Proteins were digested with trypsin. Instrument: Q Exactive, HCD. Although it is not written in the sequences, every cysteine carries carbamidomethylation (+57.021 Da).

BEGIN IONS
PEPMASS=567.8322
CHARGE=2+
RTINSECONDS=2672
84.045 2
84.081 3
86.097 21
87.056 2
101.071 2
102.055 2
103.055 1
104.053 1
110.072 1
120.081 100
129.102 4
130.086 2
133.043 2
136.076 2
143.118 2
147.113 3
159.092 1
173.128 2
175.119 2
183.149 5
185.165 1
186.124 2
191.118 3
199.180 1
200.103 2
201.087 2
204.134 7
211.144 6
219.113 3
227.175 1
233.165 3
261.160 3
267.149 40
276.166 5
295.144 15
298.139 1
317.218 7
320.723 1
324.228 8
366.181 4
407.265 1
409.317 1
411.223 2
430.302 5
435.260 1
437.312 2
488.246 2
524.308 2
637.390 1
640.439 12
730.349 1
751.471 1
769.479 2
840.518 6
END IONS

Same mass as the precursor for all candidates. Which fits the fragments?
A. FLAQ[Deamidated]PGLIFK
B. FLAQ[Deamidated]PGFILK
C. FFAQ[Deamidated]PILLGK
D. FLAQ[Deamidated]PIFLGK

Candidate C: FFAQ[Deamidated]PILLGK. A count of matched b and y ions gives 3 for A, 2 for B, 10 for C and 4 for D.

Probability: 99%
Fragment assignments: immonium F at 120.08 | a2 at 267.15 | immonium L/I at 86.10 | b2 at 295.14 | y6 at 640.44 | internal PIL at 324.23 | y2 at 204.13 | y3 at 317.22 | y8 at 840.52 | internal PI at 211.14 | y4 at 430.30 | internal PI-CO at 183.15 | y1-H2O at 129.10 | b3 at 366.18 | internal FA at 219.11 | immonium K-NH3 at 84.08 | y1 at 147.11 | internal FA-CO at 191.12 | internal AQ[Deamidated] at 201.09 | y2-H2O at 186.12 | internal PILL at 437.31 | y1-NH3 at 130.09 | internal AQ[Deamidated]PI at 411.22 | y7 at 769.48 | internal IL-CO at 199.18 | internal IL at 227.18 | y6^2+ at 320.72 | internal AQ[Deamidated]P at 298.14